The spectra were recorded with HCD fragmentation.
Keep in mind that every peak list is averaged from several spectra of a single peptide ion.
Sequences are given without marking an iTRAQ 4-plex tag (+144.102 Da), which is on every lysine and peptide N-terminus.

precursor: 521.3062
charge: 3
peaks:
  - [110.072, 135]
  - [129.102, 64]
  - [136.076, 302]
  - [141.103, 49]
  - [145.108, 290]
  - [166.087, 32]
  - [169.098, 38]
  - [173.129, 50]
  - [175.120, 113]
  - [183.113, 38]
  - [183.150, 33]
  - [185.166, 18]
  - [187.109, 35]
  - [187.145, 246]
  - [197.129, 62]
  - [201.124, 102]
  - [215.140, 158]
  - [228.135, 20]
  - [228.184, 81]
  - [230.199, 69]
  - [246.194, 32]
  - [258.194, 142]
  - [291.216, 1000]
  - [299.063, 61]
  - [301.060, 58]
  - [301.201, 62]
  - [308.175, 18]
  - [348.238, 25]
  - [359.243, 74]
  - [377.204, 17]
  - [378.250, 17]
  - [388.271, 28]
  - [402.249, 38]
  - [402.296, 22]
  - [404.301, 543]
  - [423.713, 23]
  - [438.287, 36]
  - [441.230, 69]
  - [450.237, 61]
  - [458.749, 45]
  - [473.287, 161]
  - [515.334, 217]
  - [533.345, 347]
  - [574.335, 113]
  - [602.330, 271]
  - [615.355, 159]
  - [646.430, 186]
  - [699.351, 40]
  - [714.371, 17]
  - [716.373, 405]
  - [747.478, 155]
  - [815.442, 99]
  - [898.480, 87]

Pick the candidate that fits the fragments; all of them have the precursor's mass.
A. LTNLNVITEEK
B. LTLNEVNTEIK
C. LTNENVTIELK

Option C: LTNENVTIELK. The b and y ions that match come to 5 for A, 6 for B and 11 for C.

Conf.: high
Peak annotations: 291.22 y1, 404.30 y2, 533.35 y3, 646.43 y4, 747.48 y5, 258.19 b1, 359.24 b2, 473.29 b3, 602.33 b4, 716.37 b5, 815.44 b6, 515.33 y3-H2O, 699.35 b5-NH3, 898.48 b7-H2O, 230.20 a1, 574.34 a4, 173.13 int VT-CO, 183.11 int VT-H2O, 187.15 int TI-CO, 197.13 int TI-H2O, 201.12 int VT, 215.14 int TI, 145.11 tag ion